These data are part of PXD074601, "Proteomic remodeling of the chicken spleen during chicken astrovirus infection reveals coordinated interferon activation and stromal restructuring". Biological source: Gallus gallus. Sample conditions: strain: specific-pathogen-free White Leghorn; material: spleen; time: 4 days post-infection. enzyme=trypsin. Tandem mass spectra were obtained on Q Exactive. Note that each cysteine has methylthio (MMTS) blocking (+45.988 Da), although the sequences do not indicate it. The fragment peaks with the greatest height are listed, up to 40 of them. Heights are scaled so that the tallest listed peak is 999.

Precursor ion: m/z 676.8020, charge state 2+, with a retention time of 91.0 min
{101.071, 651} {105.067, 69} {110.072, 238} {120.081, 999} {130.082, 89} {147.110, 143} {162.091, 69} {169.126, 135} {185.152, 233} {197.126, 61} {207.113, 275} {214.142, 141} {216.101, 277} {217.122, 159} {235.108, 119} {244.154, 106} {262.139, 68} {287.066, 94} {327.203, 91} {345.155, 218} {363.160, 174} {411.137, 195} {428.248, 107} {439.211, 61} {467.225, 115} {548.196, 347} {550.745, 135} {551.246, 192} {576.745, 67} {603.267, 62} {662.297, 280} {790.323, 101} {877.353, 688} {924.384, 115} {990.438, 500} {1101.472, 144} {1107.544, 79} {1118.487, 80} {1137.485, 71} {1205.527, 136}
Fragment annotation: 147.110 is y1, 262.139 is y2, 411.137 is y3, 548.196 is y4, 790.323 is y6, 877.353 is y7, 990.438 is y8, 1118.487 is y9, 1205.527 is y10, 603.267 is y10 2+, 235.108 is b2, 363.160 is b3, 1101.472 is y9-NH3, 550.745 is y9-H2O 2+, 551.246 is y9-NH3 2+, 345.155 is b3-H2O, 207.113 is a2, 467.225 is internal SELH, 101.071 is imm(Q), 110.072 is imm(H), 120.081 is imm(F)
Leading candidate: FSQLSELHCDK, 99%
Elemental formula: C57H89N15O19S2 | Precursor error: -0.5 ppm | Share of listed intensity explained: 71% | Backbone bonds with an ion: 9 of 10 | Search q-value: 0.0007